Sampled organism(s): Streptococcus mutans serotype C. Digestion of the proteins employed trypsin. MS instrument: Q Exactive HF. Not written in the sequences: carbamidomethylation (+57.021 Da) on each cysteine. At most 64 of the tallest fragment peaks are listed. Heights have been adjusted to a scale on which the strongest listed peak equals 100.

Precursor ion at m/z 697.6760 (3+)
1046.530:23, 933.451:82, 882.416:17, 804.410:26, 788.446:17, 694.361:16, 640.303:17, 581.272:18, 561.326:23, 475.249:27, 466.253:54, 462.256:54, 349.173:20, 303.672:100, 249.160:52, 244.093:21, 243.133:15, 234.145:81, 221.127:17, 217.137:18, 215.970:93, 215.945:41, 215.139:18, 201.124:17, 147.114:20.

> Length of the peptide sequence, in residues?
Residue count: 17.

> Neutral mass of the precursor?
With 1.00728 as the proton mass, (m/z − 1.00728) × 3 = 2090.006 Da.

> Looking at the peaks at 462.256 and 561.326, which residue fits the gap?
The spacing of 99.070 matches valine (V), whose residue mass is 99.068.

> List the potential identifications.
1. IYDTFLEYLENEVLDSK, 0.99

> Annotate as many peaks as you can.
- 147.114: y1
- 234.145: y2
- 349.173: y3
- 462.256: y4
- 561.326: y5
- 804.410: y7
- 933.451: y8
- 1046.530: y9
- 640.303: b5
- 882.416: b7
- 249.160: a2
- 215.139: LE-CO internal
- 243.133: LE internal
- 244.093: EN internal

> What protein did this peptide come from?
Knr4/Smi1-like domain-containing protein (SMU_685, Q8DV31), residues 117 to 133.

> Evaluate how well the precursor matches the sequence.
The expected m/z is 697.6771, making the error -1.6 ppm.

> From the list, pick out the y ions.
y1, y2, y3, y4, y5, y7, y8 and y9.